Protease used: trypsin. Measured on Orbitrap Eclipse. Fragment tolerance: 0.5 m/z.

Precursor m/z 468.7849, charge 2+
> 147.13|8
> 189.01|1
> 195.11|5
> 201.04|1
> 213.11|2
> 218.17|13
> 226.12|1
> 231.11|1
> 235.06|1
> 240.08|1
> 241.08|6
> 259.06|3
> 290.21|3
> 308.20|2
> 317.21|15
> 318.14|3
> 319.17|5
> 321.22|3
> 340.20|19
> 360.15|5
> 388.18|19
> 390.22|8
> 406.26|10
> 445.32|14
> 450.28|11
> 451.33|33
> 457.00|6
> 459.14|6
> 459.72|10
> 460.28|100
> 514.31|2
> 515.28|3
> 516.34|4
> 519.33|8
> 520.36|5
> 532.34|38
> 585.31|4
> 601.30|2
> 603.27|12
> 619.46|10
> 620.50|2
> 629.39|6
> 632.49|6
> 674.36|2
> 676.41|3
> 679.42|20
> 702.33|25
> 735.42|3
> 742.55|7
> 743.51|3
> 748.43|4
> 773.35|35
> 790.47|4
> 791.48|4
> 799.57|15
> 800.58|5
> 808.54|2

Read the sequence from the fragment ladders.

Precursor (2+) at m/z 468.7849: neutral mass 935.555 Da.

y series read C-terminus first; origin at water plus a proton (19.018):
y1 147.13: +128.11 = K/Q
y ion 516.34: +369.21 = residues not identified by this step
y ion 629.39: +113.05 = L/I
y ion 742.55: +113.16 = L/I
y ion 799.57: +57.02 = G
From: last y ion; to: whole peptide (MH+); difference: 136.99 = H

b series | from N-terminus | start H+ (1.007):
b2 195.11: +194.10 = a gap (could be G + H, or P + P, in either order)
b3 308.20: +113.09 = L/I
b5 520.36: +212.16 = a gap (could be D + P, or L/I + V, in either order)
b6 619.46: +99.10 = V
b7 676.41: +56.95 = G
b8 790.47: +114.06 = N
Step from the last b ion to MH+ less water: 128.08 = K/Q

The complement of y 516.34 lies 99.13 from b 520.36: V

The peptide assignment is HGLIVVGNK, for which the calculated mass is 935.555 Da. The mass differences alone cannot distinguish L from I or K from Q.

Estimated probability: 0.99
Assigned peaks:
799.57  y8
619.46  b6
459.72  p-H2O++
147.13  y1
742.55  y7
629.39  y6
520.36  b5
800.58  y8 isotope
195.11  b2
516.34  y5
790.47  b8
743.51  y7 isotope
676.41  b7
290.21  b3-H2O
308.20  b3
620.50  b6 isotope